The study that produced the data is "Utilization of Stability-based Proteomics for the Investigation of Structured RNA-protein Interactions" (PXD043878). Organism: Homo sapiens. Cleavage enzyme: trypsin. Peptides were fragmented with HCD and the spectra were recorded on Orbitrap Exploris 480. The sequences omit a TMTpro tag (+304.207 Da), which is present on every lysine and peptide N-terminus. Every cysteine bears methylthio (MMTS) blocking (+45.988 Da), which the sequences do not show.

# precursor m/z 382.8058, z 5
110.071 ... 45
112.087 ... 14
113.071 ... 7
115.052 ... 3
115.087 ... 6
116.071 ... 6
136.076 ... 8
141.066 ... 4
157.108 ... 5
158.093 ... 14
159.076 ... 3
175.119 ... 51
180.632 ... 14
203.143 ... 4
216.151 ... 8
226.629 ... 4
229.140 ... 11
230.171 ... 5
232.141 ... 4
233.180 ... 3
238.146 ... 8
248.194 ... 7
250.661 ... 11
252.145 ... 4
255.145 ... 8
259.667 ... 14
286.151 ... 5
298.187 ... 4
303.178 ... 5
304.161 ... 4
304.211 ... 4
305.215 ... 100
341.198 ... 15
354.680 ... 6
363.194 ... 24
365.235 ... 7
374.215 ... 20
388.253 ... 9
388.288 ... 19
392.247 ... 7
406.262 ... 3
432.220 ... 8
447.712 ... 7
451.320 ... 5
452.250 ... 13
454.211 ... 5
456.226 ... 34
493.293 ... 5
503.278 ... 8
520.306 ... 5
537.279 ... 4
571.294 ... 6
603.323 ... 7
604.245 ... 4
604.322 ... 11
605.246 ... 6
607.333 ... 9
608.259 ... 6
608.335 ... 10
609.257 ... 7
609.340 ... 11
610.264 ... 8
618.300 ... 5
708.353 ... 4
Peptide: M(ox)DKGEHRQER
Est. probability: 0.99
Monoisotopic mass: 1909.0085 Da; Precursor mass error: -8.3 ppm; Share of listed intensity explained: 50%; From protein: RNA-binding protein EWS (EWSR1, Q01844); Protein's organism: Homo sapiens; Precursor neutral mass: 1908.993 Da; Stretches of unproven order: D2-K3, G4-E5, H6-R7
Peak assignments: imm. H = 110.071; imm. R-NH3 = 112.087; y1-H2O = 157.108; y1-NH3 = 158.093; y1 = 175.119; y2-H2O = 286.151; y2 = 304.161; whole tag = 305.215; y5-NH3++ = 354.680; y5++ = 363.194; y3 = 432.220; y7-NH3++ = 447.712; b1 = 452.250; y7++ = 456.226; b2-CH4SO = 503.278; y4-NH3 = 571.294; y5-NH3 = 708.353